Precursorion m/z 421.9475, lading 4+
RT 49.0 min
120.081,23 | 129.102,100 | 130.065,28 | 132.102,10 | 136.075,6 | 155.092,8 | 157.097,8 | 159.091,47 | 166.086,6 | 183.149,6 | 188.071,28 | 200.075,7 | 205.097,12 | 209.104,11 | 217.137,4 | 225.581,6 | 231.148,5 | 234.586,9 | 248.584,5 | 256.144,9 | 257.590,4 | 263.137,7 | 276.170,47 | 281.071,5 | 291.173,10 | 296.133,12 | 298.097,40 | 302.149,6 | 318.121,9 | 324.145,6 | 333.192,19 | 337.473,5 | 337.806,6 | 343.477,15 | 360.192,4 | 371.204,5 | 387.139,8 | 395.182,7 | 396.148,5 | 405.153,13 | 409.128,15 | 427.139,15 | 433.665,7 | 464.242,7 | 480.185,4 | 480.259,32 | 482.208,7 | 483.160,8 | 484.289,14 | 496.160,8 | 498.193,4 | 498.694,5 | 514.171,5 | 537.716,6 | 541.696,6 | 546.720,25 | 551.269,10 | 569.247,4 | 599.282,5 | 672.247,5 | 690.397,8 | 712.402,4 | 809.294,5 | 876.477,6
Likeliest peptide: HC[+57.0215]ESSAHWPIFKW
Assignment confidence: secure
PTMs: carbamidomethylation on C2
Monoisotopic mass: 1683.7616 Da
Mass error: -0.4 ppm
Bond coverage: 10 of 12
From protein: Eukaryotic translation initiation factor 3 subunit B (EIF3B, P55884)
Observed mass: 1683.761 Da
Ions assigned: 120.08 (immonium F) | 159.09 (immonium W) | 205.10 (y1) | 248.58 (b4-H2O 2+) | 257.59 (b4 2+) | 296.13 (internal-SAH) | 298.10 (b2) | 333.19 (y2) | 395.18 (internal-AHW) | 396.15 (b7-H2O 2+) | 405.15 (b7 2+) | 409.13 (b3-H2O) | 427.14 (b3) | 480.26 (y3) | 496.16 (b4-H2O) | 498.19 (b8 2+) | 498.69 (b8 2+ M+1) | 514.17 (b4) | 537.72 (b9-H2O 2+) | 546.72 (b9 2+) | 672.25 (b6) | 690.40 (y5) | 809.29 (b7) | 876.48 (y6)

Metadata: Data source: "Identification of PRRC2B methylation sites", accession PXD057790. Sample from Homo sapiens. The study asks whether arginines in the RG-rich regions of the human RNA-binding protein PRRC2B are methylated. HA-tagged PRRC2B was immunoprecipitated from transfected HEK 293T cells, digested with chymotrypsin and analysed by LC-MS/MS to map methylated arginines. The sample: strain: HEK 293T; extract: chymotrypsin digest. Proteins were digested with chymotrypsin. Which instrument and fragmentation? Q Exactive and HCD.